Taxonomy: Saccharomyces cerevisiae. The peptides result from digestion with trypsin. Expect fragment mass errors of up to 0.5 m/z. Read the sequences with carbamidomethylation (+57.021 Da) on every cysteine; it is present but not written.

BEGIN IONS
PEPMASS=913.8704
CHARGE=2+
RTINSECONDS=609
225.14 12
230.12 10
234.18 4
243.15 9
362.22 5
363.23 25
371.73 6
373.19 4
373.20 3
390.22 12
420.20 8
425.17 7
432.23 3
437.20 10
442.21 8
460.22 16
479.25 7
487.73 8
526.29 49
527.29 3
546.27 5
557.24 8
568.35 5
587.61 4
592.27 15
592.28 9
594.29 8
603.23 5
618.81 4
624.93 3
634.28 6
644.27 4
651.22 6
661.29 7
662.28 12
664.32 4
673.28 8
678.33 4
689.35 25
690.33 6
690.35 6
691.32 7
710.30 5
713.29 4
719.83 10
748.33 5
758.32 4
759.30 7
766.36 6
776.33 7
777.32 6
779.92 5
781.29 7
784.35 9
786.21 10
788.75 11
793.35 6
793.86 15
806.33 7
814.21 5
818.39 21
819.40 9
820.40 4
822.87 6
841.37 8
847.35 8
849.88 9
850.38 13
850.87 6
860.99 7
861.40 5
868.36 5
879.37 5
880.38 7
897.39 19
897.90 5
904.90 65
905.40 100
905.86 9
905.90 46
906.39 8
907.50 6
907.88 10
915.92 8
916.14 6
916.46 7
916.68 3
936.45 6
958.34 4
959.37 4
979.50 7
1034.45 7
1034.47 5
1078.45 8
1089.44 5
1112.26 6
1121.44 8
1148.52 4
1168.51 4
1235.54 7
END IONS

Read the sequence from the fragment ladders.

The precursor has m/z 913.8704 and charge 2+, which gives a neutral mass of 1825.726 Da.

Stepping through the y ions from the C-terminus, beginning from water plus a proton (19.018):
y2 234.18: +215.16 = perhaps K/Q + S, or N + T (order unknown)
y3 363.23: +129.05 = E
y4 526.29: +163.06 = Y
y5 689.35: +163.06 = Y
y6 818.39: +129.04 = E
y8 1034.45: +216.06 = perhaps D + T, or E + S (order unknown)
y9 1148.52: +114.07 = N
y10 1235.54: +87.02 = S
MH+ - last y ion: 591.19 = residues not identified by this step

From the N-terminus, the b series, with one proton (1.007) as its origin:
b2 243.15: +242.14 = perhaps E + L/I, or K/Q + N (order unknown)
b3 390.22: +147.07 = F
b5 592.27: +202.05 = perhaps A + M, or D + S, or T + T (order unknown)
b7 793.35: +201.08 = perhaps N + S (order unknown)
b8 880.38: +87.03 = S

Across the two ladders, b 880.38 to the complement of y 818.39: 128.97 = E

Together the steps give (242.14 Da)F(202.05 Da)SNSEEYYE(215.16 Da), with each open stretch written as its mass.

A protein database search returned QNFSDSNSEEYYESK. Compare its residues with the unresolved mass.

The gap of 242.14 is QN, calculated 242.102.
The gap of 202.05 is SD, calculated 202.059.
The gap of 215.16 is SK, calculated 215.127.
The peptide's calculated mass is 1825.728 Da.

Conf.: 99%
Annotated peaks: 234.18 = y2 | 363.23 = y3 | 526.29 = y4 | 689.35 = y5 | 818.39 = y6 | 1034.45 = y8 | 1148.52 = y9 | 1235.54 = y10 | 849.88 = y14 2+ | 243.15 = b2 | 390.22 = b3 | 592.27 = b5 | 793.35 = b7 | 880.38 = b8 | 225.14 = b2-H2O | 373.19 = b3-NH3 | 460.22 = b4-NH3 | 661.29 = b6-H2O | 662.28 = b6-NH3 | 776.33 = b7-NH3 | 1121.44 = b10-NH3 | 362.22 = a3 | 904.90 = p-H2O 2+ | 527.29 = y4 13C | 690.33 = y5 13C | 819.40 = y6 13C